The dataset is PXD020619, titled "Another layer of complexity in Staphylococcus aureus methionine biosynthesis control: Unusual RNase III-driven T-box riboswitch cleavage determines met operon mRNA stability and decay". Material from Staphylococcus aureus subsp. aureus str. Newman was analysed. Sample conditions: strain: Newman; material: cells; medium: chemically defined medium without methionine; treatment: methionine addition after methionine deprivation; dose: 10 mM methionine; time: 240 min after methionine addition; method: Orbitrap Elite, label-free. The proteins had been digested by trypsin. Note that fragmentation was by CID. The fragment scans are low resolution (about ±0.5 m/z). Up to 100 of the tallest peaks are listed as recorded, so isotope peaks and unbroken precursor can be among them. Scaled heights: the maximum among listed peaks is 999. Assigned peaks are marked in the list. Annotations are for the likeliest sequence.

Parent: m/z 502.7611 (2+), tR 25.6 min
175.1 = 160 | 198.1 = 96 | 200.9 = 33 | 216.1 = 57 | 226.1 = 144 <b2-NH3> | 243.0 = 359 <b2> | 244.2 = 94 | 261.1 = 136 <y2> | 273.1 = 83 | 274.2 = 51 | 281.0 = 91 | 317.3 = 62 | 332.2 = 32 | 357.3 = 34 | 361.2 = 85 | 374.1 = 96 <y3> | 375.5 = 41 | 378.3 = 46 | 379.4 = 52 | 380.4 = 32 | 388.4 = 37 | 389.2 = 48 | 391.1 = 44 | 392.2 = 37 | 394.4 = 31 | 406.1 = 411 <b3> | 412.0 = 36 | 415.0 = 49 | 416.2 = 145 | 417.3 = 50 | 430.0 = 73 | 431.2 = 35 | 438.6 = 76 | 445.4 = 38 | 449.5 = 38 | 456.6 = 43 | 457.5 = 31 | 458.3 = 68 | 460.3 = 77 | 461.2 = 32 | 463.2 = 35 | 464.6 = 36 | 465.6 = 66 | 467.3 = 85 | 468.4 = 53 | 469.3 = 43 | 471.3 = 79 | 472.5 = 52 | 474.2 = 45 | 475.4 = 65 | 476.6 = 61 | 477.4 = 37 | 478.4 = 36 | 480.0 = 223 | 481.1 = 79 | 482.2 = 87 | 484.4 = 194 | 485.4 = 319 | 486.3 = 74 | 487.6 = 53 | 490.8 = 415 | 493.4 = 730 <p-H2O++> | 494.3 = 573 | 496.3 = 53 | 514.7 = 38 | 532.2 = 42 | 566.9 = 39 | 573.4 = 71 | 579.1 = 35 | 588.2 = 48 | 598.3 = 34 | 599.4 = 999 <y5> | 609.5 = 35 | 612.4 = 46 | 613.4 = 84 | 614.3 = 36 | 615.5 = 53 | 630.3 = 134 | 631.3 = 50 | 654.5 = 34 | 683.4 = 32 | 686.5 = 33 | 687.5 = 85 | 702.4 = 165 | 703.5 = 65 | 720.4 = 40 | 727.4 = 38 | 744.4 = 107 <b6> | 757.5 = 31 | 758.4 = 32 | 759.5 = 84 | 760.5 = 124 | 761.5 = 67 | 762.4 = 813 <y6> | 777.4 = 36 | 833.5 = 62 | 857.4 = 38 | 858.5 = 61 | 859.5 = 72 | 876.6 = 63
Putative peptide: (cam)-ANYPQLNK (65%)
Neutral mass: 1003.508 Da